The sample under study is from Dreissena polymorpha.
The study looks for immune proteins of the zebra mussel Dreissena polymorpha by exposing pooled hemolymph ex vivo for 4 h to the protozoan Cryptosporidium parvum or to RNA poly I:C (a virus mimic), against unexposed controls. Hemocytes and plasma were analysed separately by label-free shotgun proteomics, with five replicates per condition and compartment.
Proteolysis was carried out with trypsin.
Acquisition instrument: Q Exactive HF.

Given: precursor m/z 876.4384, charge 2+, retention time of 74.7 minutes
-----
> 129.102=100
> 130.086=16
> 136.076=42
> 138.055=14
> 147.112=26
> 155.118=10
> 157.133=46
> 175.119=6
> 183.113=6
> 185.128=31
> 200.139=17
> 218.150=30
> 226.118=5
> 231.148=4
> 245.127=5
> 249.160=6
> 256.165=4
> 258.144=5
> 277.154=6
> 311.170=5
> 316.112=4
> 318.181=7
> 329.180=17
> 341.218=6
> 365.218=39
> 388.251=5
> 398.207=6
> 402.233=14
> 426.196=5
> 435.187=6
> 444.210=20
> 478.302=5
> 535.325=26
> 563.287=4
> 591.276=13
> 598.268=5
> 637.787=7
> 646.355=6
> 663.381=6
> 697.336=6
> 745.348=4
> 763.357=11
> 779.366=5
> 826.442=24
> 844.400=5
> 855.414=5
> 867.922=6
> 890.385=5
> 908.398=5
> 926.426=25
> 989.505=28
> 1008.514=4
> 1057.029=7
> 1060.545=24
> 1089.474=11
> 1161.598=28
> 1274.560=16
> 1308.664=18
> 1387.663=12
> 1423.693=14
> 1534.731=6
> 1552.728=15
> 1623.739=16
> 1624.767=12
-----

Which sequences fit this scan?
KAEDFTAYYQGLFAK
P(correct): 0.99

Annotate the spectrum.
m/z 129.102: y1-H2O+
m/z 136.076: immonium Y
m/z 365.218: y3+
m/z 218.150: y2+
m/z 1161.598: y10+
m/z 989.505: y8+
m/z 535.325: y5+
m/z 147.112: y1+
m/z 926.426: b8+
m/z 826.442: y7+
m/z 1060.545: y9+
m/z 444.210: b4+
m/z 1308.664: y11+
m/z 200.139: b2+
m/z 329.180: b3+
m/z 130.086: y1-NH3+
m/z 1623.739: y14+
m/z 1274.560: b11+
m/z 1552.728: y13+
m/z 1423.693: y12+
m/z 591.276: b5+
m/z 1387.663: b12+
m/z 763.357: b7+
m/z 1089.474: b9+
m/z 637.787: b11++
m/z 318.181: int. GLF
m/z 867.922: precursor-NH3++
m/z 183.113: b2-NH3+
m/z 663.381: y6+
m/z 646.355: y6-NH3+
m/z 1534.731: b13+
m/z 435.187: int. DFTA
m/z 311.170: b3-H2O+
m/z 426.196: b4-H2O+
m/z 908.398: b8-H2O+
m/z 478.302: y4+
m/z 745.348: b7-H2O+
m/z 316.112: int. AED